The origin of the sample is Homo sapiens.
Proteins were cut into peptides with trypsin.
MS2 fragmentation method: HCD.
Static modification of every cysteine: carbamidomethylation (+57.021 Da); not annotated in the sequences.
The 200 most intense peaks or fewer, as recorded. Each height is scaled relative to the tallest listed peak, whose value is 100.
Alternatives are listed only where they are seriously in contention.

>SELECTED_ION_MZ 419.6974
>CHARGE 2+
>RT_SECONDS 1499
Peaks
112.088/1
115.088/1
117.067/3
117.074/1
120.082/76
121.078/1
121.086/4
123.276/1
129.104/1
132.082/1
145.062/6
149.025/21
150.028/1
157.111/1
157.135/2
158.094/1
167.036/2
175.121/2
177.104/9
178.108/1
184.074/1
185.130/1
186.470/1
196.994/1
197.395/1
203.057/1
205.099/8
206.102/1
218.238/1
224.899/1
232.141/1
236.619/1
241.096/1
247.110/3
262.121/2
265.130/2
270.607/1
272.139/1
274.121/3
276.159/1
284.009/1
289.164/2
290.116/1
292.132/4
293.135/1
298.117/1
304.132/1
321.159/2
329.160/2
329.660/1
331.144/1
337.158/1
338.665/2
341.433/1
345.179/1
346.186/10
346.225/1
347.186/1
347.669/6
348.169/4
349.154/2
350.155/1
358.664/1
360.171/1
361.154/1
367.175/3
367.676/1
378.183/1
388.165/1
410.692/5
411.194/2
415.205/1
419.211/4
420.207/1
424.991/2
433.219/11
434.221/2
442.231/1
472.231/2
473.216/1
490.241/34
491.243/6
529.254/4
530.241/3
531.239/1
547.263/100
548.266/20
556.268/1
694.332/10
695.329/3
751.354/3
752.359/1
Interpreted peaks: {"175.121": "y1", "232.141": "y2", "289.164": "y3", "346.186": "y4", "433.219": "y5", "490.241": "y6", "547.263": "y7", "694.332": "y8", "347.669": "y8++", "751.354": "y9", "145.062": "b2", "292.132": "b3", "349.154": "b4", "157.111": "y1-H2O", "158.094": "y1-NH3", "272.139": "y3-NH3", "329.160": "y4-NH3", "415.205": "y5-H2O", "472.231": "y6-H2O", "473.216": "y6-NH3", "236.619": "y6-H2O++", "529.254": "y7-H2O", "530.241": "y7-NH3", "265.130": "y7-H2O++", "338.665": "y8-H2O++", "367.175": "y9-H2O++", "274.121": "b3-H2O", "331.144": "b4-H2O", "388.165": "b5-H2O", "117.067": "a2", "321.159": "a4", "410.692": "p-H2O++", "177.104": "internal-GF-CO", "205.099": "internal-GF", "262.121": "internal-GFG", "112.088": "imm(R-NH3)", "120.082": "imm(F)", "121.086": "imm(F) isotope", "178.108": "internal-GF-CO isotope", "206.102": "internal-GF isotope", "293.135": "b3 isotope", "347.186": "y4 isotope", "348.169": "y8++ isotope", "350.155": "b4 isotope", "367.676": "y9-H2O++ isotope", "411.194": "p-H2O++ isotope", "434.221": "y5 isotope", "491.243": "y6 isotope", "548.266": "y7 isotope", "695.329": "y8 isotope", "752.359": "y9 isotope"}
Match: SGFGGSGGGR
Conf.: 0.99
Mods: none
Chemical formula: C33H51N13O13
Calculated mass: 837.3729 Da
Mass error: +8.7 ppm
Bonds covered: 9 of 9
Protein: CCR4-NOT transcription complex subunit 11 (CNOT11, Q9UKZ1)
Taxon: Homo sapiens
Order not fixed by the main ion series: none